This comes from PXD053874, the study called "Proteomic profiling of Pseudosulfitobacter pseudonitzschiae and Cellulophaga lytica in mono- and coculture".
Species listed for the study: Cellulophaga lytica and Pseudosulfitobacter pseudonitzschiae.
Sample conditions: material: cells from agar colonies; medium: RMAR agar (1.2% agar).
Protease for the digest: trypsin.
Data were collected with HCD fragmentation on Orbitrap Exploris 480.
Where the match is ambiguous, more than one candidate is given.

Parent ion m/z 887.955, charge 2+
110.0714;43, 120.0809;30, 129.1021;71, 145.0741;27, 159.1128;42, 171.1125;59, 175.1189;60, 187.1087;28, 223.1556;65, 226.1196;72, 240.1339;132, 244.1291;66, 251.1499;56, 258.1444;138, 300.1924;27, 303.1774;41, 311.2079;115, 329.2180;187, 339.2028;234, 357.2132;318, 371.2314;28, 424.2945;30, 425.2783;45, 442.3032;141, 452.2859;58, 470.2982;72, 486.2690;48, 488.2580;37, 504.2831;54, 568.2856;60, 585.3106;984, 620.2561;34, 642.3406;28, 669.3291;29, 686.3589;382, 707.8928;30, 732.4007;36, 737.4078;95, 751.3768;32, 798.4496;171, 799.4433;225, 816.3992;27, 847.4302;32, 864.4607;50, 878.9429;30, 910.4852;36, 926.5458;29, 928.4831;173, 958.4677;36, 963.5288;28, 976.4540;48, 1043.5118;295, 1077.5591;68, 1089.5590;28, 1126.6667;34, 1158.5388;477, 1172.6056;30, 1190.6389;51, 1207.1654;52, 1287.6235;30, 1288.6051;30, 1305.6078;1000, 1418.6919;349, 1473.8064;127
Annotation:
175.12 → y1+
303.18 → y2+
488.26 → y4+
585.31 → y5+
686.36 → y6+
799.44 → y7+
928.48 → y8+
1043.51 → y9+
1158.54 → y10+
1305.61 → y11+
1418.69 → y12+
171.11 → b2+
258.14 → b3+
357.21 → b4+
470.30 → b5+
976.45 → b9+
568.29 → y5-NH3+
669.33 → y6-NH3+
240.13 → b3-H2O+
339.20 → b4-H2O+
452.29 → b5-H2O+
329.22 → a4+
442.30 → a5+
878.94 → p-H2O++
159.11 → internal SV-CO
187.11 → internal SV
226.12 → internal GSV-H2O
244.13 → internal GSV
300.19 → internal SVI
120.08 → immonium F
Proposed peptide: IGSVIFDDELTPGQQR
P(correct): 99%
Mods: none
Theoretical neutral mass: 1773.8897 Da
Bond coverage: 13 of 15
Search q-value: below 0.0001
Source protein: GTPase HflX (hflX, F0R9R2)
Organism: Cellulophaga lytica
Neutral mass: 1773.895 Da
Order not fixed by the main ion series: I1-G2, G13-Q14
Likely interfering peptide: HITVNGELVNIPSYSLKPGDVVGVR, charge 3, m/z 888.49; its peaks: b2+ 251.15, b7+ 751.38, y8+ 798.45, b8+ 864.46, y9+ 926.55, b9+ 963.53, y14+ 1473.81